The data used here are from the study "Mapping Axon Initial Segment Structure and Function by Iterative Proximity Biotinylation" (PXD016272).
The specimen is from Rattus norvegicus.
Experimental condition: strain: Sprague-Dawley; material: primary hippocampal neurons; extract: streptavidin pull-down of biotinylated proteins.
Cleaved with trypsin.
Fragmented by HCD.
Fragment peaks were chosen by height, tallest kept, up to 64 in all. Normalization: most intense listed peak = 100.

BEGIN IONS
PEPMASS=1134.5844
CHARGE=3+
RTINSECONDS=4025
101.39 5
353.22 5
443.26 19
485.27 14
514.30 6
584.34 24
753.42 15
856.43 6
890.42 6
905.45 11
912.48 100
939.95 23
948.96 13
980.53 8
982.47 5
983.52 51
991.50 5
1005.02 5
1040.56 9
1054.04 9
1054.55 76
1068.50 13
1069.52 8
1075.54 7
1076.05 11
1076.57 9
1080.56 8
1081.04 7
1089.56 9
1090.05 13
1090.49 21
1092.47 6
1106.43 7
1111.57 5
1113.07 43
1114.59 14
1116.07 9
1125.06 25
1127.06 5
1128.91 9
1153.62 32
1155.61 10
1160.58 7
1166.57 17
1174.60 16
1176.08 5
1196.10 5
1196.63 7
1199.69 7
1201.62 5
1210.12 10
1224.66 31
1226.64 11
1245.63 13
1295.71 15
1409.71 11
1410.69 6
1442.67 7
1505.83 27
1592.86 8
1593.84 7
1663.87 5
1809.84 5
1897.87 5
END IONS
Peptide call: VPATSKPS[Phospho]PTPTPTPAGAASPLAAVAAPATEAPQAK
Probability: 35%
Other possibilities: VPATSKPSPT[Phospho]PTPTPAGAASPLAAVAAPATEAPQAK 20%; VPATSKPSPTPT[Phospho]PTPAGAASPLAAVAAPATEAPQAK 15%; VPATSKPSPTPTPT[Phospho]PAGAASPLAAVAAPATEAPQAK 10%
The fragments leave the site open.
What each peak is (top candidate): 353.22 is internal-PLAA, 443.26 is y4, 485.27 is internal-PATSK, 514.30 is y5, 584.34 is b6, 753.42 is y16^2, 905.45 is b19^2, 912.48 is y9, 939.95 is b20-H2O^2, 948.96 is b20^2, 980.53 is y22^2, 983.52 is y10, 1040.56 is b23-H3PO4^2, 1054.04 is b22^2, 1054.55 is y11, 1081.04 is b23-NH3^2, 1089.56 is b23^2, 1090.05 is b23^2+i, 1116.07 is b24-H2O^2, 1125.06 is b24^2, 1128.91 is p-NH3^3, 1153.62 is y12, 1174.60 is b25^2, 1201.62 is b26-NH3^2, 1210.12 is b26^2, 1224.66 is y13, 1245.63 is b27^2, 1295.71 is y14, 1409.71 is y30^2, 1505.83 is y16, 1592.86 is y17